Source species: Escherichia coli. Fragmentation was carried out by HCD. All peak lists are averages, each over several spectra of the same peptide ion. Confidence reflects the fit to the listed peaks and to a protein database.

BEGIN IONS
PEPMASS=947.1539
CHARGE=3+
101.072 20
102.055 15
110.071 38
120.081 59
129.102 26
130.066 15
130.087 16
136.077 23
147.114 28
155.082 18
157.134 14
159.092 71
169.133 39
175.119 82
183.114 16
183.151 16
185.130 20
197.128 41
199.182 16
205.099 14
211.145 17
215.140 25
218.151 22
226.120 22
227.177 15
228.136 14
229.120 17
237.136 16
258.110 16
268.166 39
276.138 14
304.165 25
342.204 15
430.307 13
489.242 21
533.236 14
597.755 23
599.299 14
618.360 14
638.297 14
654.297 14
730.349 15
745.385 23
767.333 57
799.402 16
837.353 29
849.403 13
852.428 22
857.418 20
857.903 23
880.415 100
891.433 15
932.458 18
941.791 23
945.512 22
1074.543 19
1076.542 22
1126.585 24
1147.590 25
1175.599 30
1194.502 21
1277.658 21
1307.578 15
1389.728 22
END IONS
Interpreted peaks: 175.119 (y1 +R); 304.165 (y2 +E); 745.385 (y6); 945.512 (y8 +SI); 1074.543 (y9 +E); 1175.599 (y10 +T); 1389.728 (y12 +LT); 237.136 (b2 +HV); 276.138 (b5++ +AQD); 638.297 (b6 +S); 767.333 (b7 +E); 880.415 (b8 +I); 489.242 (b9++ +P); 1076.542 (b10 +V); 1147.590 (b11 +A); 533.236 (b5-H2O); 1277.658 (b12-NH3); 852.428 (a8); 157.134 (AI-CO internal); 169.133 (PV-CO internal); 183.151 (IP-CO internal); 185.130 (AI internal); 197.128 (PV internal); 205.099 (FG internal); 211.145 (IP internal); 215.140 (LT internal); 258.110 (EQ internal); 268.166 (PVA internal); 101.072 (immonium Q); 102.055 (immonium E); 110.071 (immonium H); 120.081 (immonium F)
Suggested sequence: HVAQDSEIPVAFGVLTTESIEQAIER
Confidence in the match: 99%
Chemical formula: C124H199N33O43
Intensity explained: 59%
Backbone bonds with an ion: 15 of 25
Protein's organism: Escherichia coli
Residues whose order the peaks leave open: H1-V2, A3-D5, F12-V14, L15-T16, S19-I20, E21-I24